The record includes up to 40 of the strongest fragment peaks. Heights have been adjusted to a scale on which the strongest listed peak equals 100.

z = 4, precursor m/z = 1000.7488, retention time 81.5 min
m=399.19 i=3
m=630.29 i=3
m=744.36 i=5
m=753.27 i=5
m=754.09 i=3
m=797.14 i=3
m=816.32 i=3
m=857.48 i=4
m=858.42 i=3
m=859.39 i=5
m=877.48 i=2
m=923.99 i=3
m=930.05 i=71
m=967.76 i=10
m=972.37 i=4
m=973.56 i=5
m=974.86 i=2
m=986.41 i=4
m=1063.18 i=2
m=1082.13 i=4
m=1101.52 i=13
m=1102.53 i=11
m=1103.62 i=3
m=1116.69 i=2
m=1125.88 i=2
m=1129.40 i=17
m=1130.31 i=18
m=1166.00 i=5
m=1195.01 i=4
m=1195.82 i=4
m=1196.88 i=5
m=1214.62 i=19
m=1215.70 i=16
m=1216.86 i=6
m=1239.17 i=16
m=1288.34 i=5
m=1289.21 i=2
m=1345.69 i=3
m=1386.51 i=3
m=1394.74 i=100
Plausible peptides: {"[+229.1629]-GIDDNLDEIPDGEMPQVDHLVFVVHGIGPVC[+57.0215]DLR": 0.90}
Molecular formula: C172[13C]4H276N45[15N]O56S2
Calculated monoisotopic mass: 3998.9709 Da
Precursor error: -1.2 ppm
Intensity explained: 25%
Protein: SEC23-interacting protein (SEC23IP, Q9Y6Y8)
Location: 427-460
Measured neutral mass: 3998.966 Da
Order not shown by the fragments: G1-D4, P10-M14, P15-H25, G26-I27, G28-R34
What each peak is:
y7+	816.32
y9+	986.41
y20++	1129.40
b4+	630.29
b5+	744.36
b6+	857.48
b7+	972.37
b8+	1101.52
b9+	1214.62
b8+ M+1	1102.53
b9+ M+1	1215.70

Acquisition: Material from Homo sapiens was analysed. The study maps proteins near the angiotensin II type 1 receptor (AT1R) after stimulation with six ligands of different bias (full agonist, partial agonist, G protein-biased and beta-arrestin-biased agonists) at 90 s, 10 min and 60 min, using APEX peroxidase proximity labeling in receptor-overexpressing cells. Biotinylated proteins were enriched and quantified by multiplexed TMT proteomics, with four independent experiments per time point. Protein cleavage by trypsin. How were the ions fragmented? By CID. Low-resolution MS/MS; allow 0.5 m/z on fragment masses.